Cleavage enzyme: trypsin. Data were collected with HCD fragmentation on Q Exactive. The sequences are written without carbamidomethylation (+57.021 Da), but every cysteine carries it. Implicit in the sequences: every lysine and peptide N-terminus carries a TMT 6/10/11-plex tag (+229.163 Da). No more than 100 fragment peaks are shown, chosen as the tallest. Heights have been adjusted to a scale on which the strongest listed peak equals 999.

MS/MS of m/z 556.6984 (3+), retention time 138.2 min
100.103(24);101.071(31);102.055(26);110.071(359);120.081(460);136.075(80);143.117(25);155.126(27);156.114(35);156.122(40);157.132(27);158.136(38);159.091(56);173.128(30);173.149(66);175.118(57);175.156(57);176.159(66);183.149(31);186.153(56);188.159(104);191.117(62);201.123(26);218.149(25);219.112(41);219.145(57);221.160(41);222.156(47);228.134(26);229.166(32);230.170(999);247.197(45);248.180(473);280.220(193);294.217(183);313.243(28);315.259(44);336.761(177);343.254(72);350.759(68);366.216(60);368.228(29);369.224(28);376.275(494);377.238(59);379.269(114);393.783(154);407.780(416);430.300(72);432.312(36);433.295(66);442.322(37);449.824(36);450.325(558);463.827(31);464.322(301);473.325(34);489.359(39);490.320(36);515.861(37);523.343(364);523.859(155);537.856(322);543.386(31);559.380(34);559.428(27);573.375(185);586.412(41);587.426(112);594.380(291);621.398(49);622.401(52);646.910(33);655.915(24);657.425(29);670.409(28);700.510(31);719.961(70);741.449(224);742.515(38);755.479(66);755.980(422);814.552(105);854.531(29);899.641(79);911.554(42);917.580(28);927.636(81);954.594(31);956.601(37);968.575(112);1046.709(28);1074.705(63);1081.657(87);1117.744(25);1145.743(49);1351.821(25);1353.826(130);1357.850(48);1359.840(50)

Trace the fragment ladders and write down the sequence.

A neutral mass of 1667.073 Da follows from the precursor at m/z 556.6984 with charge 3+.

y ladder, starting at 19.018 for water plus a proton, read from the C-terminus:
y1 376.275: +357.257 = K(+229.16)
y2 523.343: +147.068 = F
y3 594.380: +71.037 = A
y4 741.449: +147.069 = F
y5 854.531: +113.082 = L/I
y6 911.554: +57.023 = G
y7 968.575: +57.021 = G
y8 1081.657: +113.082 = L/I
Intact peptide (MH+) less the final y ion: 586.42 = K(+229.16) with the terminal +229.16

b series, reading in from the N-terminus, initial value a proton (1.007):
b1 587.426: +586.419 = K(+229.16) with the terminal +229.16
b2 700.510: +113.084 = L/I
b ion 814.552: +114.042 = maybe N, or G + G
b ion 927.636: +113.084 = L/I
b ion 1074.705: +147.069 = F
b ion 1145.743: +71.038 = A
From the last b ion to the whole peptide (MH+ - H2O): 504.33 = a gap consistent with F + K(+229.16)

The peptide that matches is KIGGIFAFK, with a calculated mass of 1667.074 Da. Telling L from I takes more than these masses.

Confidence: 99%
Annotation: 376.275 (y1 +K), 523.343 (y2 +F), 594.380 (y3 +A), 741.449 (y4 +F), 854.531 (y5 +I), 911.554 (y6 +G), 968.575 (y7 +G), 1081.657 (y8 +I), 587.426 (b1 +K), 294.217 (b1(2+)), 700.510 (b2 +I), 350.759 (b2(2+)), 379.269 (b3(2+) +G), 814.552 (b4 +G), 407.780 (b4(2+)), 927.636 (b5 +I), 464.322 (b5(2+)), 1074.705 (b6 +F), 537.856 (b6(2+)), 1145.743 (b7 +A), 573.375 (b7(2+)), 646.910 (b8(2+) +F), 559.428 (a1), 899.641 (a5), 1046.709 (a6), 1117.744 (a7), 228.134 (internal IGG), 120.081 (imm F), 230.170 (cleaved tag)